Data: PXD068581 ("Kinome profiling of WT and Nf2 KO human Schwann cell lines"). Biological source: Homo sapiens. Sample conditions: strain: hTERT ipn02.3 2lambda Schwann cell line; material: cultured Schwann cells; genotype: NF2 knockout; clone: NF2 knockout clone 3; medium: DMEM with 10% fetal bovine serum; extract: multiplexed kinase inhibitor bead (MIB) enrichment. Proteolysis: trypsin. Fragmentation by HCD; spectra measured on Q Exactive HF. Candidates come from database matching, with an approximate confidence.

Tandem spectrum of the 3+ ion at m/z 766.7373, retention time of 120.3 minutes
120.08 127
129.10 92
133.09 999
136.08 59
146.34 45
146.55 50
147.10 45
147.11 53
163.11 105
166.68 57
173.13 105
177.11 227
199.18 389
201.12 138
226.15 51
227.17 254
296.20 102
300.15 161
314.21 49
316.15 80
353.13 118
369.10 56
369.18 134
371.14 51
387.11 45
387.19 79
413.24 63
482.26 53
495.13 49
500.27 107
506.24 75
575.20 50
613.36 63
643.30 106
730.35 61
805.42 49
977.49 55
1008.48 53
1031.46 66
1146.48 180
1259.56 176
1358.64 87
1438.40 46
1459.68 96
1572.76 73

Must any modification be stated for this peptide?
Yes, the peptide is modified: carbamidomethylation on C18.

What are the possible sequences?
1) LLSLDALLTVIDSTEAHC[+57.0215]QAK (prob. 0.99)

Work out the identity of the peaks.
129.10 = y1-H2O+; 147.11 = y1+; 199.18 = a2+; 201.12 = y2-NH3+; 227.17 = b2+; 296.20 = b3-H2O+; 300.15 = LDA internal; 314.21 = b3+; 316.15 = SLD internal; 387.19 = SLDA internal; 413.24 = LDAL internal; 506.24 = y4+; 613.36 = b6+; 643.30 = y5+; 730.35 = y13++; 1031.46 = y9+; 1146.48 = y10+; 1259.56 = y11+; 1358.64 = y12+; 1459.68 = y13+; 1572.76 = y14+

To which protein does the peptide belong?
Golgi-specific brefeldin A-resistance guanine nucleotide exchange factor 1 (GBF1, Q92538), residues 576 to 596.